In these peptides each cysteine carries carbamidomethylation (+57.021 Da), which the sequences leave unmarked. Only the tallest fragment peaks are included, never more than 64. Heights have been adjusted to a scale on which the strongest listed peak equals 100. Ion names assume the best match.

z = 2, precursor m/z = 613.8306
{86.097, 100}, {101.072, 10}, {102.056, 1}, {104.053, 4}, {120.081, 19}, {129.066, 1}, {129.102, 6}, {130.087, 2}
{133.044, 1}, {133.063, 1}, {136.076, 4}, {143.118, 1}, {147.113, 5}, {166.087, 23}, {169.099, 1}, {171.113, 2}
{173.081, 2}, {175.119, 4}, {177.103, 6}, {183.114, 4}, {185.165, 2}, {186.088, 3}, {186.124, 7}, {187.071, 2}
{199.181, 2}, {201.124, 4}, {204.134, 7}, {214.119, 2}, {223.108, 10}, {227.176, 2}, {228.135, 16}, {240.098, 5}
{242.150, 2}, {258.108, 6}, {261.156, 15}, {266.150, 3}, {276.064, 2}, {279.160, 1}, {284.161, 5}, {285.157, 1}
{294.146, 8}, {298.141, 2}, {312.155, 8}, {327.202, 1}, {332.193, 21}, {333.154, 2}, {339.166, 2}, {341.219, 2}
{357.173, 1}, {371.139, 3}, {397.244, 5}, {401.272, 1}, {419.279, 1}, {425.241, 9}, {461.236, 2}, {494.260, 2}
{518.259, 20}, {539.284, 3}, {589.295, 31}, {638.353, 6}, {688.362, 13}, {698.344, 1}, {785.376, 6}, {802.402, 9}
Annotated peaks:
86.097,immonium L/I
101.072,immonium Q
102.056,immonium E
129.066,internal AG
129.102,y1-H2O
130.087,y1-NH3
143.118,internal VA-CO
147.113,y1
171.113,internal VA
183.114,internal SI-H2O
186.088,internal AGG
186.124,y2-H2O
187.071,internal GE
199.181,internal IL-CO
201.124,internal SI
204.134,y2
214.119,internal NV
227.176,internal IL
228.135,internal LN
240.098,internal AGE-H2O
258.108,internal AGE
261.156,y3
284.161,a3
285.157,internal NVA
294.146,b3-H2O
312.155,b3
327.202,internal LNV
332.193,y4
341.219,internal ILN
397.244,a4
425.241,b4
461.236,y5
518.259,y6
539.284,b5
589.295,y7
638.353,b6
688.362,y8
785.376,y9-NH3
802.402,y9
Candidate sequences:
1) [Gln->pyro-Glu]-QSILNVAGEAGGK, probability 0.99
PTMs: cyclisation to pyroglutamate on the N-terminus
Molecular formula: C52H87N15O19
Theoretical neutral mass: 1225.6303 Da
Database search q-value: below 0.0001
Protein match: Transporter (SLC6A17, A0ABI7YDY8)
Organism: Felis catus
Residues whose order the peaks leave open: Q1-I3

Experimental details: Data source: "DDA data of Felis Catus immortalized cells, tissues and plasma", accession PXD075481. Source organism: Felis catus. Sample details: material: brain tissue; health: healthy. The protease here was trypsin. Instrument = Q Exactive HF; fragmentation = HCD.